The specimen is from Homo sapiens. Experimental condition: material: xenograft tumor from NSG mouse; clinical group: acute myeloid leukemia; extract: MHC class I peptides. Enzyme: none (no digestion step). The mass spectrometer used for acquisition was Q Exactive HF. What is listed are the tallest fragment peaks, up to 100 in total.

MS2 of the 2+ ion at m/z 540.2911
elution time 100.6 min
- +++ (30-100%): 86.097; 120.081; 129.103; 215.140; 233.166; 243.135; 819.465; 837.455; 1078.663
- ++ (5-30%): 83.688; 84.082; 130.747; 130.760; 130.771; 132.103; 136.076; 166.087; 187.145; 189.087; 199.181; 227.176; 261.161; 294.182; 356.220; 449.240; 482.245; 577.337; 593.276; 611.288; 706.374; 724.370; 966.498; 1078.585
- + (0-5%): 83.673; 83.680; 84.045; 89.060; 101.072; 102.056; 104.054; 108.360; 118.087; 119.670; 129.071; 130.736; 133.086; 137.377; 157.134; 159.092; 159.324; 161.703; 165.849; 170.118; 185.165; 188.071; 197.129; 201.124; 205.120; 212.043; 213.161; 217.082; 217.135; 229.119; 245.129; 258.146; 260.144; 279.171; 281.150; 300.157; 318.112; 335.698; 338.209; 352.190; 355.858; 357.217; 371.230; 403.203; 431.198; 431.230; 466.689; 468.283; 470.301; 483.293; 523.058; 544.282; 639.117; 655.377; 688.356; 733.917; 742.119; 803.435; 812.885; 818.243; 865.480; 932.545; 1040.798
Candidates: {"LEIIEGMKF": 0.90}
PTMs: none
Theoretical neutral mass: 1078.5733 Da
Precursor mass error: -5.2 ppm
Source protein: 60 kDa heat shock protein, mitochondrial (HSPD1, P10809)
Location: 211-219
Protein's organism: Homo sapiens
Order taken from the database: G6-M7
Fragment annotation: 84.045 immonium E-H2O, 84.082 immonium K-NH3, 86.097 immonium L/I, 102.056 immonium E, 104.054 immonium M, 120.081 immonium F, 166.087 y1, 199.181 int II-CO, 215.140 a2, 227.176 int II, 243.135 b2, 260.144 int MK, 294.182 y2, 300.157 int IEG, 318.112 int EGM, 338.209 b3-H2O, 356.220 b3, 431.198 int IEGM, 449.240 b8-NH3(2+), 482.245 y4, 593.276 y5-H2O, 611.288 y5, 724.370 y6, 837.455 y7, 966.498 y8